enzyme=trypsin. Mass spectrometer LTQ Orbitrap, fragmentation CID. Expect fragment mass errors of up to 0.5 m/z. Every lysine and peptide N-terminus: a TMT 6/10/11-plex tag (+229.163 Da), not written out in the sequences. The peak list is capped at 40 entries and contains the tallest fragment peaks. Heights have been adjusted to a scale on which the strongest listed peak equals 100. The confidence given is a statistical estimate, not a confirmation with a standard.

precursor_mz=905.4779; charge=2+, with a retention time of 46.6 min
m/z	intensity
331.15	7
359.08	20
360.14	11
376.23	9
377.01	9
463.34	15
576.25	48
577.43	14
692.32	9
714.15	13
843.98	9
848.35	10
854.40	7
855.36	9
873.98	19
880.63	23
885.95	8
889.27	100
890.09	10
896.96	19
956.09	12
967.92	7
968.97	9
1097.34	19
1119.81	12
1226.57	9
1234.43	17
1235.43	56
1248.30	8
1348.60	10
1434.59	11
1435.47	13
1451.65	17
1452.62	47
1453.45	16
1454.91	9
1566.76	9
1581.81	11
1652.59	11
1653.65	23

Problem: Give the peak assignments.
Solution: 331.15 = a(1), 359.08 = b(1), 376.23 = y(1), 463.34 = y(2), 576.25 = y(3), 577.43 = y(3) M+1, 714.15 = b(4), 854.40 = y(5), 1234.43 = b(8), 1434.59 = b(10), 1451.65 = y(10)

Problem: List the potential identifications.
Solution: EPEEELYDLSK [very high]

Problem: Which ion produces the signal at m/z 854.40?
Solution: m/z 854.40 corresponds to y(5), i.e. the last 5 residues (YDLSK), charge 1+.

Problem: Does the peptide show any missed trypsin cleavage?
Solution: No missed sites.